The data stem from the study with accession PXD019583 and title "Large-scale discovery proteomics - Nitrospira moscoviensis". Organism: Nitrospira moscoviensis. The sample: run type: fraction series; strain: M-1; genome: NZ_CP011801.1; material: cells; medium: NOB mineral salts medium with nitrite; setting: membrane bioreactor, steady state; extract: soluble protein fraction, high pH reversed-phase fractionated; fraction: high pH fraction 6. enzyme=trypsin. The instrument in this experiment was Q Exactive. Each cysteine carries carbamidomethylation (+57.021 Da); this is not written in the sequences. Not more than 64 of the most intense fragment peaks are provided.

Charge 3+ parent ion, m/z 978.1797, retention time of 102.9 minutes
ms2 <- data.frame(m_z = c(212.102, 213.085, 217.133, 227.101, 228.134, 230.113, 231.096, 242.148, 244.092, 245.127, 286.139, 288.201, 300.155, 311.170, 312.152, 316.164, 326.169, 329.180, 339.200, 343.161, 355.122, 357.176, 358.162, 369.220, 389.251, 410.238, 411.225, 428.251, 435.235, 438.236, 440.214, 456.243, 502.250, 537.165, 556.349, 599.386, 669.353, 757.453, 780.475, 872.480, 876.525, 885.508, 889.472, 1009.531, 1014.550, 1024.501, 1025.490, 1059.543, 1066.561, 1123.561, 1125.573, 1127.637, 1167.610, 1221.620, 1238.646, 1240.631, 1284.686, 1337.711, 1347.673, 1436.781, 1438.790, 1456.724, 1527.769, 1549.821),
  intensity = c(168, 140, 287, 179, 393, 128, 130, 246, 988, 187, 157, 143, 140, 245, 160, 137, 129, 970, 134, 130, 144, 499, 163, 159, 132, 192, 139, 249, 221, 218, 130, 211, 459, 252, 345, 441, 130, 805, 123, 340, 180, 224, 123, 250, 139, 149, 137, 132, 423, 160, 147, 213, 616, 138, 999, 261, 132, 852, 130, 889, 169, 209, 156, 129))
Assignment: GEGLVQTLEDLNNIVVATGHDGTPITIR
ID confidence: near certain, 99%
PTMs: none
Share of listed intensity explained: 62%
Backbone bonds with an ion: 15 of 27
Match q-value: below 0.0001
Source protein: Cation efflux system protein CzcA (czcA, A0A0K2GED4)
Residues: 232-259
Species: Nitrospira moscoviensis
Neutral mass: 2931.517 Da
Matched peaks:
288.20 y2
389.25 y3
599.39 y5
757.45 y7
872.48 y8
1009.53 y9
1066.56 y10
1167.61 y11
1238.65 y12
1337.71 y13
669.35 y13++
1436.78 y14
889.47 y17++
244.09 b3
357.18 b4
456.24 b5
1221.62 y12-NH3
1059.54 y20-NH3++
438.24 b5-H2O
1024.50 b10-H2O
329.18 a4
428.25 a5
212.10 int(QT-H2O)
228.13 int(VQ)
230.11 int(QT)
300.16 int(EGL)
343.16 int(DLN)
358.16 int(LED)